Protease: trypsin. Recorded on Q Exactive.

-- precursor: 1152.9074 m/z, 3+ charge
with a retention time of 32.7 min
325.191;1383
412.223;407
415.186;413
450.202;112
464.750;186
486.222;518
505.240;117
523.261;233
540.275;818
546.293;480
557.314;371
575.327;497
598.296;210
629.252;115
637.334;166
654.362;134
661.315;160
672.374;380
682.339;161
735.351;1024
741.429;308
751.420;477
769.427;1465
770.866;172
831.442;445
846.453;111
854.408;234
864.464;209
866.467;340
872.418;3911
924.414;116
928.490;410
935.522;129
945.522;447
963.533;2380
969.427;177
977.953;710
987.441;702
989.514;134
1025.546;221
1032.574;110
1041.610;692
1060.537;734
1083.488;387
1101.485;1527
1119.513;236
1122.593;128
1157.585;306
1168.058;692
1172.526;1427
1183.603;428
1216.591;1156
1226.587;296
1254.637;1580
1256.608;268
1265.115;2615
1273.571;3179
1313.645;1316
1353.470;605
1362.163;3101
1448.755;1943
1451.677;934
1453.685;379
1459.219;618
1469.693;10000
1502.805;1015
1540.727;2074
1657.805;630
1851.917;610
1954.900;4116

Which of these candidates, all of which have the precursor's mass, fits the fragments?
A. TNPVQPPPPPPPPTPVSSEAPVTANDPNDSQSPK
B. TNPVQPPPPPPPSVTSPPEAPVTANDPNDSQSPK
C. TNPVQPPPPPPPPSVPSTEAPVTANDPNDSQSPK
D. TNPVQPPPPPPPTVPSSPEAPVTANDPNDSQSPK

C

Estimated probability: 0.99
Annotation:
| m/z | ion |
|---|---|
| 546.293 | y5 |
| 661.315 | y6 |
| 872.418 | y8 |
| 987.441 | y9 |
| 1101.485 | y10 |
| 1172.526 | y11 |
| 1273.571 | y12 |
| 1469.693 | y14 |
| 735.351 | y14^2 |
| 1540.727 | y15 |
| 770.866 | y15^2 |
| 1954.900 | y19 |
| 977.953 | y19^2 |
| 1168.058 | y23^2 |
| 1216.591 | y24^2 |
| 1265.115 | y25^2 |
| 1313.645 | y26^2 |
| 1362.163 | y27^2 |
| 1459.219 | y29^2 |
| 412.223 | b4 |
| 540.275 | b5 |
| 637.334 | b6 |
| 831.442 | b8 |
| 928.490 | b9 |
| 1025.546 | b10 |
| 1122.593 | b11 |
| 1502.805 | b15 |
| 854.408 | y8-18 |
| 969.427 | y9-18 |
| 1083.488 | y10-18 |
| 1451.677 | y14-18 |
| 1256.608 | y25-17^2 |
| 523.261 | b5-17 |
| 325.191 | internal PVQ |
| 415.186 | internal PSTE |
| 486.222 | internal PSTEA |
| 629.252 | internal PNDSQS |